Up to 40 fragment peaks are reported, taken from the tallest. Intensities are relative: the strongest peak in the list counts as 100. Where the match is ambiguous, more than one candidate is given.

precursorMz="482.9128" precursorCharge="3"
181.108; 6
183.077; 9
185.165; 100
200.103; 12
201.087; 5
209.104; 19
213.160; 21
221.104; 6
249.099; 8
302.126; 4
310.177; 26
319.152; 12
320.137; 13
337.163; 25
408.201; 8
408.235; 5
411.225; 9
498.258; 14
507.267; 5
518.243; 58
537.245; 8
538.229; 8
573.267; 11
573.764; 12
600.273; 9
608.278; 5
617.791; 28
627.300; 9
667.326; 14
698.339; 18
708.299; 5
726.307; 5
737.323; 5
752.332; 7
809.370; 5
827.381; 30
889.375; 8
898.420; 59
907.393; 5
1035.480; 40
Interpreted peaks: 185.165 a2, 898.420 y8, 518.243 y9^2+, 1035.480 y9, 827.381 y7, 617.791 y11^2+, 310.177 y2, 337.163 AQH internal, 213.160 b2, 209.104 HA internal, 698.339 y6, 498.258 y4, 667.326 y12^2+, 573.764 y10-NH3^2+, 200.103 AQ internal, 573.267 y10-H2O^2+, 411.225 y3, 627.300 y5, 183.077 AE-H2O internal, 408.201 AQHA internal, 181.108 HA-CO internal, 809.370 y7-H2O, 201.087 AE internal
Match: LVAQHAEAESTYK (99%)
Modified residues: none; Chemical formula: C63H99N17O22; Monoisotopic mass: 1445.7151 Da; Error: +1.0 ppm; Measured neutral mass: 1445.717 Da

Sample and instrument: Sample: Chlorobaculum tepidum TLS. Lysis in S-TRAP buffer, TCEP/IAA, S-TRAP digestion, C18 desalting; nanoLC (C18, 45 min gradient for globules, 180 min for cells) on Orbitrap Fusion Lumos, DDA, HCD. The sample: material: extracellular sulfur globules; time: 40 hours post incubation. Proteins were cut into peptides with trypsin. Method used for fragmentation: HCD.